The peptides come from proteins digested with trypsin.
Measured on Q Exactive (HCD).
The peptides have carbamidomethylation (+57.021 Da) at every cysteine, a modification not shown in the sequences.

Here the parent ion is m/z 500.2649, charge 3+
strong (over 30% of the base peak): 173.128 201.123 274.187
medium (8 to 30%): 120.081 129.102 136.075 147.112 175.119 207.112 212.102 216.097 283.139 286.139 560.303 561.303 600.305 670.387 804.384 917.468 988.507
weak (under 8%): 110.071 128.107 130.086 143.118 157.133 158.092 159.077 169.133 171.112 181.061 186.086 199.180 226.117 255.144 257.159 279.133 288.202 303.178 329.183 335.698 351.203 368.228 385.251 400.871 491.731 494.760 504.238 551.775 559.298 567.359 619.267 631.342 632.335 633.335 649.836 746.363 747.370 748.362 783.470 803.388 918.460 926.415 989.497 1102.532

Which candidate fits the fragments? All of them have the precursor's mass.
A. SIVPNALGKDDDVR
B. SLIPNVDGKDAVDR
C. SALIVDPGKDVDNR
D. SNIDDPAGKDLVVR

Chosen: A (SIVPNALGKDDDVR). Per candidate, the matched b and y ions number 14 for A, 3 for B, 4 for C and 2 for D.

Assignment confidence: 99%
Assignments: LG-CO internal = 143.12; y1-NH3 = 158.09; LG internal = 171.11; a2 = 173.13; y1 = 175.12; NA internal = 186.09; b2 = 201.12; PN internal = 212.10; y2-NH3 = 257.16; y2 = 274.19; PNA internal = 283.14; y9++ = 494.76; y4 = 504.24; y10++ = 551.78; y11++ = 600.31; y5 = 619.27; y12++ = 649.84; y6 = 747.37; y7 = 804.38; y8 = 917.47; y9 = 988.51; y10 = 1102.53